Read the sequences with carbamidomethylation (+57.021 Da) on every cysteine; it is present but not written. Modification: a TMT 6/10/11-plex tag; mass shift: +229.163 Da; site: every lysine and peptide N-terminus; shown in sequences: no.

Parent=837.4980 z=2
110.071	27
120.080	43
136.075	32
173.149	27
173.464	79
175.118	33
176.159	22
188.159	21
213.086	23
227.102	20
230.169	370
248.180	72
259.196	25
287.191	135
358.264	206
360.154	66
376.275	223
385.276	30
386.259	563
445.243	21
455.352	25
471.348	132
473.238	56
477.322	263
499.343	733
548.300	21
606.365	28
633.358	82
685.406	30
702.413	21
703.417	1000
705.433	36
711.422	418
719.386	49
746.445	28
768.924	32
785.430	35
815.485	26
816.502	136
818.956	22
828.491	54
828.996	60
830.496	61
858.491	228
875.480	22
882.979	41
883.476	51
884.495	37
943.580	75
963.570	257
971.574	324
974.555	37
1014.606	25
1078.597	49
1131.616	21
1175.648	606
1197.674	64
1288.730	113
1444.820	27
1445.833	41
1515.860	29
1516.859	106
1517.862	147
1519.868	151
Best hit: GVLPDFLPETK
Confidence: very high
Modifications: only the fixed ones; Elemental formula: C73[13C]8H130N14[15N]2O21; Theoretical neutral mass: 1672.9806 Da; Mass error: +0.5 ppm; Matched intensity: 81%; Protein match: Malate synthase (CTHT_0012510, G0S166); Protein's organism: Chaetomium thermophilum; Neutral mass: 1672.981 Da; Residues whose order the peaks leave open: none
Explained peaks: {"376.275": "y1", "477.322": "y2", "606.365": "y3", "703.417": "y4", "816.502": "y5", "963.570": "y6", "1078.597": "y7", "1175.648": "y8", "1288.730": "y9", "287.191": "b1", "386.259": "b2", "499.343": "b3", "711.422": "b5", "858.491": "b6", "971.574": "b7", "1197.674": "b9", "685.406": "y4-H2O", "259.196": "a1", "358.264": "a2", "471.348": "a3", "830.496": "a6", "943.580": "a7", "828.491": "parent-H2O^2+", "213.086": "int(PD)", "227.102": "int(PE)", "360.154": "int(PDF)", "473.238": "int(LPDF)", "120.080": "F immonium", "230.169": "tag ion", "828.996": "parent-H2O^2+ isotope"}

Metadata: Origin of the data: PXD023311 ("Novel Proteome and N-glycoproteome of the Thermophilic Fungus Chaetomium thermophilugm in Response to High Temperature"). The biological source of the sample is Thermochaetoides thermophila. Sample details: strain: CGMCC 3.17990; material: mycelium; medium: CCM medium; time: 3 days growth; temperature: 30, 50 and 55 °C mixed in one TMT set; fraction: 6. Proteolysis: trypsin. Measured on Q Exactive Plus (HCD).